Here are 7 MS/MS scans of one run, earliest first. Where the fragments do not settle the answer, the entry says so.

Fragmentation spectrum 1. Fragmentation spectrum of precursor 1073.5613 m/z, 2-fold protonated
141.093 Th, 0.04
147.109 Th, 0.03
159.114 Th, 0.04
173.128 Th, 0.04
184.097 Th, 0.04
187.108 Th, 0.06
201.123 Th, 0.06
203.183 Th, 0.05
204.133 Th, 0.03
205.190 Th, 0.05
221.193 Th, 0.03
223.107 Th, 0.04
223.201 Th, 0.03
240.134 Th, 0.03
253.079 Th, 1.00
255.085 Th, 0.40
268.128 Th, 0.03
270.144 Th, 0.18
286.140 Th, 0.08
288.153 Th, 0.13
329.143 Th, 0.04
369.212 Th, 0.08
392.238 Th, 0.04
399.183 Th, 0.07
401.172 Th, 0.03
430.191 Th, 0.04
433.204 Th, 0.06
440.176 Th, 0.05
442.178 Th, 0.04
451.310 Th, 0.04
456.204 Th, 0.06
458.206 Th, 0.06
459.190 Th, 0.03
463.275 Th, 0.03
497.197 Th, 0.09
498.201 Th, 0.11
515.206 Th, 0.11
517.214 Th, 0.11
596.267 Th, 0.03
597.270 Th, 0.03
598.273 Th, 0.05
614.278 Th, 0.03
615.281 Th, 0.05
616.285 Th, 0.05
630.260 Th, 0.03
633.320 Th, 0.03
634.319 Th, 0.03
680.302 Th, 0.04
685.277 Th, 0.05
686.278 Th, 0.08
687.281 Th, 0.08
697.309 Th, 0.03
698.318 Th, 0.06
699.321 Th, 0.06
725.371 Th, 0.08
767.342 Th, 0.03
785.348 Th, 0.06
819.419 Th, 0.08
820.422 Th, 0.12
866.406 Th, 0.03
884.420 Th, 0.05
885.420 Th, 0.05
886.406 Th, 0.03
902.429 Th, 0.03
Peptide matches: no reliable match

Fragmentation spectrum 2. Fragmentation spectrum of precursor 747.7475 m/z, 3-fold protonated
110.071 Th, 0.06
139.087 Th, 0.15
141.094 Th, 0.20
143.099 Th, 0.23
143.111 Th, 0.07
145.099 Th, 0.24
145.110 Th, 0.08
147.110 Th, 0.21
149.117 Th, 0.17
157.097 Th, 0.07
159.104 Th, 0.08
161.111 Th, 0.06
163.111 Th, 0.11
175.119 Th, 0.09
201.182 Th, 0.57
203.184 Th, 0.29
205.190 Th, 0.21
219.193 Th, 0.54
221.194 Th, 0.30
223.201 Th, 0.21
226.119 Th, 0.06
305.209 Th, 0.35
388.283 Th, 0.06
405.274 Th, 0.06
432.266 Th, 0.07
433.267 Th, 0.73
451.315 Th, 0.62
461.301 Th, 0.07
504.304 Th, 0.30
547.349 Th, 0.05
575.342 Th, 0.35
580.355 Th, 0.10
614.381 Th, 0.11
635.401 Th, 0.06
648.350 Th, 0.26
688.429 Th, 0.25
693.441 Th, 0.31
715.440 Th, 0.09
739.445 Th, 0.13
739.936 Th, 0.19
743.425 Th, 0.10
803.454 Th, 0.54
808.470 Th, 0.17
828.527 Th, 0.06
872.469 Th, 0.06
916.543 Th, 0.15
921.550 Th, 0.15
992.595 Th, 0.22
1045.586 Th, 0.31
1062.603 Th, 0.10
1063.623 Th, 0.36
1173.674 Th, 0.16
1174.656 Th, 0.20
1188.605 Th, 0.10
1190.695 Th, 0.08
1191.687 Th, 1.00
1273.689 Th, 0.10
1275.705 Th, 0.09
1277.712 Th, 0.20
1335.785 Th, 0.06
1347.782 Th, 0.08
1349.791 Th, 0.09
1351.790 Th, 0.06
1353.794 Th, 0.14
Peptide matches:
1) K(+304.21)GPGALGQQDLEEYK(+304.21) 0.80
2) (+304.21)-KGPGALGQQDLEEYK(+304.21) 0.05
The fragments leave the site open.
Identified fragments for the leading candidate: 451.315 -> y(1); 614.381 -> y(2); 715.440 -> b(5); 743.425 -> y(3); 828.527 -> b(6); 872.469 -> y(4)

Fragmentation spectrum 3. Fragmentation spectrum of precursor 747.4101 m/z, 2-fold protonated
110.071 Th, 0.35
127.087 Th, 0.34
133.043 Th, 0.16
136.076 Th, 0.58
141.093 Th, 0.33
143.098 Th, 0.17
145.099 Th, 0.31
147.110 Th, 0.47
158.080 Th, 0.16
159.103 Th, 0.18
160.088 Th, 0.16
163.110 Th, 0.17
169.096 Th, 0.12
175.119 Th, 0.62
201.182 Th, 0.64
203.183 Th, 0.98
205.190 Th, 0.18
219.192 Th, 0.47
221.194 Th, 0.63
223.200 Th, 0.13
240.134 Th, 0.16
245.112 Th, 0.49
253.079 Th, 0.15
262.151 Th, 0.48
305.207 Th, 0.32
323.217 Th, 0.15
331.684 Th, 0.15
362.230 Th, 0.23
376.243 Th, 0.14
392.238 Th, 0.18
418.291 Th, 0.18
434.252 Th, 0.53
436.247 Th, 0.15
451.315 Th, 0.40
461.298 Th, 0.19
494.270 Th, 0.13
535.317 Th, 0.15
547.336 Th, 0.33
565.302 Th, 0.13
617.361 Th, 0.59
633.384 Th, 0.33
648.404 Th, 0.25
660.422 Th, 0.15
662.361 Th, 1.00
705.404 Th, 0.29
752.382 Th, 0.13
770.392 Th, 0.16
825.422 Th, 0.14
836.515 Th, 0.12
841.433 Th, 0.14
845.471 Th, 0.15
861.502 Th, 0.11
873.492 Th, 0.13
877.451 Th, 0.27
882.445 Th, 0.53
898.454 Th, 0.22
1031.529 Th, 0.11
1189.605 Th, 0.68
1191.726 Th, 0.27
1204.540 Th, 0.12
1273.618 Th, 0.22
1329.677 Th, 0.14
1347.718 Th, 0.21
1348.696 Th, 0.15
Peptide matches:
1) (+304.21)-ASGEIDILESR 0.80
Identified fragments: 175.119 -> y(1); 262.151 -> y(2); 376.243 -> b(1); 617.361 -> y(5); 845.471 -> y(7); 877.451 -> b(6); 1031.529 -> y(9)

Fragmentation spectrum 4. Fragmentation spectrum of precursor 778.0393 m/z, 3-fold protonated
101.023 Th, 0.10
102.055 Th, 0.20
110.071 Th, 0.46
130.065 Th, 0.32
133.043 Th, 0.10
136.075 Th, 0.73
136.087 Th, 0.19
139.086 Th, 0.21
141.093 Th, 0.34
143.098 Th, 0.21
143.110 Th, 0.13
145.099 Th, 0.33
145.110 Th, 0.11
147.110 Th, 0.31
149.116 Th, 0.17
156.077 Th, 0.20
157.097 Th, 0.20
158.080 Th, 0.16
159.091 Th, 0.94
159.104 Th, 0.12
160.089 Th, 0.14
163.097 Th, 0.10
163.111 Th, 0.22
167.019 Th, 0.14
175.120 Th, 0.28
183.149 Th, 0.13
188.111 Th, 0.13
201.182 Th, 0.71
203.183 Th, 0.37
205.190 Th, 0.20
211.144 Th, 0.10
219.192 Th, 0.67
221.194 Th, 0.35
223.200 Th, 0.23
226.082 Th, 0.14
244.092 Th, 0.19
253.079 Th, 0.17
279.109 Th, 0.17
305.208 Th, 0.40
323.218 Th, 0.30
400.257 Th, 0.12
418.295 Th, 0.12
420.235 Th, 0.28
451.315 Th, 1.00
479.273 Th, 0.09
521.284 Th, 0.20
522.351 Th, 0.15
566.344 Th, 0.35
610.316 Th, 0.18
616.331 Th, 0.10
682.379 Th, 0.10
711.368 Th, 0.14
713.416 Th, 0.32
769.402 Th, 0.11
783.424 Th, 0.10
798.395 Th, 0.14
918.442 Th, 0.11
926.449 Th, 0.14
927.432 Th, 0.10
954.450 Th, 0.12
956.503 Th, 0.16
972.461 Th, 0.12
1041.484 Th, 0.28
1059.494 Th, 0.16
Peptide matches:
1) (+304.21)-SSMTSSSSWENEFDK(+304.21) as its M+2 isotope 0.98
Chemical formula: C85[13C]14H152N24[15N]2O36S
Theoretical neutral mass: 2329.0994 Da
Share of listed intensity explained: 27%
Identified fragments: 102.055 -> immonium E; 159.091 -> immonium W; 451.315 -> y(1); 479.273 -> b(2); 566.344 -> y(2); 610.316 -> b(3); 711.368 -> b(4); 713.416 -> y(3); 798.395 -> b(5); 954.450 -> b(7)-H2O; 956.503 -> y(5); 972.461 -> b(7); 1041.484 -> b(8)-H2O; 1059.494 -> b(8)

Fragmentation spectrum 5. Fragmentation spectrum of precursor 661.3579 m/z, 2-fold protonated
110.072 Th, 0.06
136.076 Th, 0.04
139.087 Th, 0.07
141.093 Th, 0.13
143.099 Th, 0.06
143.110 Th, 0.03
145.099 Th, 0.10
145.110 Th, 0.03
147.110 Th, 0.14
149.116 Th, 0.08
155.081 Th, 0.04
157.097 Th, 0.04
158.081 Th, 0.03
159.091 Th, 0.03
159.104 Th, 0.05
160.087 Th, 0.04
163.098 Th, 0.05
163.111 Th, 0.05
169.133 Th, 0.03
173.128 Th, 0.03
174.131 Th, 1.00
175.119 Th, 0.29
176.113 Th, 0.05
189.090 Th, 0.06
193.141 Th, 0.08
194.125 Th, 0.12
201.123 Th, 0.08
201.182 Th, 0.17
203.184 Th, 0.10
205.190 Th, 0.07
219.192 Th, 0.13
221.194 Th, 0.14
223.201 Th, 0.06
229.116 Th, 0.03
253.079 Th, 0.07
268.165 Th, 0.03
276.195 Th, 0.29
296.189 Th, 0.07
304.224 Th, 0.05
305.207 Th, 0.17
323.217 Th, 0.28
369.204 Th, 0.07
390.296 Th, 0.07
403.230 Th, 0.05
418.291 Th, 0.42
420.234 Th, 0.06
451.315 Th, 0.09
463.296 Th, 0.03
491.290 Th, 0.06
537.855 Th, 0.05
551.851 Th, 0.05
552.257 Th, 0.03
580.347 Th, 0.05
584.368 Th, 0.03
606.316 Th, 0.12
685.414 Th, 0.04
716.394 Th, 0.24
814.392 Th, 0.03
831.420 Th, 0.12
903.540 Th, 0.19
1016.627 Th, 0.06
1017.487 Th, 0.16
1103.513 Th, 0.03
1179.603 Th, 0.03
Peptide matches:
1) (+304.21)-WN(+0.98)AIELDR 0.40
Identified fragments: 159.091 -> immonium W; 175.119 -> y(1); 403.230 -> y(3); 463.296 -> a(1); 491.290 -> b(1); 606.316 -> b(2); 716.394 -> y(6); 814.392 -> y(7)-NH3; 831.420 -> y(7)

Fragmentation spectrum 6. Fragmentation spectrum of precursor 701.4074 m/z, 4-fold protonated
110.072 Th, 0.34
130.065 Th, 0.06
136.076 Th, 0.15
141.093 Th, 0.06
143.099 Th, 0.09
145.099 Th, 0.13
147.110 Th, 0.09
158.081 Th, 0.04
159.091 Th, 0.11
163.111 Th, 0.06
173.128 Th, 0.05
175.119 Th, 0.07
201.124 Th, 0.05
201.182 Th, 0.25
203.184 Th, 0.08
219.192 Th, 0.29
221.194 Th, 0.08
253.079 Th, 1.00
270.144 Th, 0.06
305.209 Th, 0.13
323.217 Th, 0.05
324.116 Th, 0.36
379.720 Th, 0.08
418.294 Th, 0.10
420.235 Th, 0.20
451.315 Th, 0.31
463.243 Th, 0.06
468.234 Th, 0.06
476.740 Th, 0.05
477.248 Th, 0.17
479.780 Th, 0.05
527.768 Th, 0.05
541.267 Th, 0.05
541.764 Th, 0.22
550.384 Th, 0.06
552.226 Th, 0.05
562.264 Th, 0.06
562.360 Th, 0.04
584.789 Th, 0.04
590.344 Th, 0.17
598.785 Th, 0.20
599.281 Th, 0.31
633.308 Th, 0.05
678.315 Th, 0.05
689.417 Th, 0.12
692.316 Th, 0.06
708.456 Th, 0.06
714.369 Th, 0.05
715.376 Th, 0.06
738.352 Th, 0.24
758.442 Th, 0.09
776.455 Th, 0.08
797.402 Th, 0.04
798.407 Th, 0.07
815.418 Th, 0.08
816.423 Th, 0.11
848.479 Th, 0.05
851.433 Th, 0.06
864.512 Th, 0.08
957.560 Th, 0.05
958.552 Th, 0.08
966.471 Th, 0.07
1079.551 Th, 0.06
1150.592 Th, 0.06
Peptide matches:
1) (+304.21)-N(+0.98)GIVSISVSLEK(+304.21)EEGTVK(+304.21) 0.99
Chemical formula: C102[13C]21H212N29[15N]3O40
Theoretical neutral mass: 2801.6154 Da
Mass error: -5.3 ppm
Share of listed intensity explained: 18%
Identified fragments: 420.235 -> b(1); 451.315 -> y(1); 550.384 -> y(2); 562.360 -> a(3); 590.344 -> b(3); 689.417 -> b(4); 708.456 -> y(4); 758.442 -> b(5)-H2O; 776.455 -> b(5); 864.512 -> y(10)++; 957.560 -> y(12)++; 958.552 -> b(7)-H2O

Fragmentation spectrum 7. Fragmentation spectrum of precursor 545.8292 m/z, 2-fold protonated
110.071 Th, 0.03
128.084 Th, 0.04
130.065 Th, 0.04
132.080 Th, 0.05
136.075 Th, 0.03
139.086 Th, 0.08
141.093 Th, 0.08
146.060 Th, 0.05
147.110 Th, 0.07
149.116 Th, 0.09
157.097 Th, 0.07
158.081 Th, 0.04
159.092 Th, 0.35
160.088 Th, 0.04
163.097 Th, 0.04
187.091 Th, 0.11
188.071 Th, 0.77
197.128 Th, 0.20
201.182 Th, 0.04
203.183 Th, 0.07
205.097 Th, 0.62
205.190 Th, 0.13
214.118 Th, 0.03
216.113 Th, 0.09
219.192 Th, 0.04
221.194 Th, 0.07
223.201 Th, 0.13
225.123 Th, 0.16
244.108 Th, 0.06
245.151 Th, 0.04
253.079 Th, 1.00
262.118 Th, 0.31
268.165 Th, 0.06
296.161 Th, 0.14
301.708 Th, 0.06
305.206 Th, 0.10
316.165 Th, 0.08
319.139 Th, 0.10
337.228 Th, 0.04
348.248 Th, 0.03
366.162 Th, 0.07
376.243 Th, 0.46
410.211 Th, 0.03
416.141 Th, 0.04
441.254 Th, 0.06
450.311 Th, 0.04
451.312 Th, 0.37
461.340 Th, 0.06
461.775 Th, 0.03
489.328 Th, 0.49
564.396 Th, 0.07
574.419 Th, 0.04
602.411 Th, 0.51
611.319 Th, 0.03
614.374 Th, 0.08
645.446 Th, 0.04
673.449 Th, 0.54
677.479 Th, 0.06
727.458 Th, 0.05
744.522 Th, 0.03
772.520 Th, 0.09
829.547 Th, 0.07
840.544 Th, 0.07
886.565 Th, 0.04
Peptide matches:
1) (+304.21)-AILAVGGW 0.99
Chemical formula: C45[13C]7H83N12[15N]O12
Theoretical neutral mass: 1089.6489 Da
Mass error: -4.7 ppm
Share of listed intensity explained: 43%
Identified fragments: 157.097 -> VG internal; 159.092 -> immonium W; 205.097 -> y(1); 214.118 -> VGG internal; 244.108 -> y(2)-H2O; 262.118 -> y(2); 319.139 -> y(3); 376.243 -> b(1); 461.340 -> a(2); 489.328 -> b(2); 574.419 -> a(3); 602.411 -> b(3); 673.449 -> b(4); 744.522 -> a(5); 772.520 -> b(5); 829.547 -> b(6); 886.565 -> b(7)

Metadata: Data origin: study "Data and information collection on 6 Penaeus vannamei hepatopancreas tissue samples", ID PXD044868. Species: Penaeus vannamei. Sample details: material: hepatopancreas; treatment: white spot syndrome virus infection; time: 12 h post infection. Enzyme: trypsin. The spectra were recorded on Q Exactive HF.